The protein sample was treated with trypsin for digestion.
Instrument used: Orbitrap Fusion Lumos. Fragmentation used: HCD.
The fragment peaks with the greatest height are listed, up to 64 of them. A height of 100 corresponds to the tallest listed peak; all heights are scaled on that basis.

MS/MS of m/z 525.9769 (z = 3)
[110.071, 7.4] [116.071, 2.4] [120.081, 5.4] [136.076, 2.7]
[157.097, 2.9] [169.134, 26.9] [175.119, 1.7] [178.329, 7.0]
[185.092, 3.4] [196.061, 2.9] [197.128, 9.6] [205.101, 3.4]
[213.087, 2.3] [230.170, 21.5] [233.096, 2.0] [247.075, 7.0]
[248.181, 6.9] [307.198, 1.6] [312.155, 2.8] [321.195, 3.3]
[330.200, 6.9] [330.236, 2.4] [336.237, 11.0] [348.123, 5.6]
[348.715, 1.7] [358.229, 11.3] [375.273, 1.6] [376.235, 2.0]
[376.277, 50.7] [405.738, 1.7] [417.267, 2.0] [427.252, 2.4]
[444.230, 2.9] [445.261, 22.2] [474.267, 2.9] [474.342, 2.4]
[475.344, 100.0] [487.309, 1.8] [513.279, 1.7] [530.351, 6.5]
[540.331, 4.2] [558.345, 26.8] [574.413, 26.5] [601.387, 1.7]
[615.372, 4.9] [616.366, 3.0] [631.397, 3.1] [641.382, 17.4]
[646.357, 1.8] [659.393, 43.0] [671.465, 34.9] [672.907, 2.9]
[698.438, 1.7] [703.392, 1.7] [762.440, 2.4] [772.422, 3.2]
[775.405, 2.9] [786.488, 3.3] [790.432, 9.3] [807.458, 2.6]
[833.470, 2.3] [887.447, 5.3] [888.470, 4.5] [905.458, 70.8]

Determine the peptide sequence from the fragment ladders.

The precursor at m/z 525.9769 with charge 3+ has a neutral mass of 1574.909 Da.

y series (read from the C-terminus; start 19.018, water plus a proton):
y1 376.277: +357.259 = K(+229.16)
y2 475.344: +99.067 = V
y3 574.413: +99.069 = V
y4 671.465: +97.052 = P
y5 786.488: +115.023 = D
Spacing between the final y ion and MH+: 789.43 = an unresolved gap

b series, N-terminal end first, starting from the mass of a proton (1.007):
b1 358.229: +357.222 = Q with the terminal +229.16
b2 445.261: +87.032 = S
b3 558.345: +113.084 = L/I
b4 659.393: +101.048 = T
b5 790.432: +131.039 = M
b6 905.458: +115.026 = D

Matched peptide: [TMT6plex]-QSLTMDPVVK[TMT6plex]. Calculated mass: 1574.911 Da. The mass differences alone cannot distinguish L from I.

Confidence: secure, 99%
Fragment matches:
169.134 int. PV-CO
185.092 int. DP-CO
197.128 int. PV
205.101 int. TM-CO
213.087 int. DP
230.170 intact tag
233.096 int. TM
247.075 int. MD
312.155 int. DPV
330.236 a1
336.237 y4²⁺
348.123 int. TMD
358.229 b1
376.277 y1
417.267 a2
427.252 b2-H2O
445.261 b2
475.344 y2
530.351 a3
540.331 b3-H2O
558.345 b3
574.413 y3
631.397 a4
641.382 b4-H2O
659.393 b4
671.465 y4
762.440 a5
772.422 b5-H2O
786.488 y5
790.432 b5
887.447 b6-H2O
905.458 b6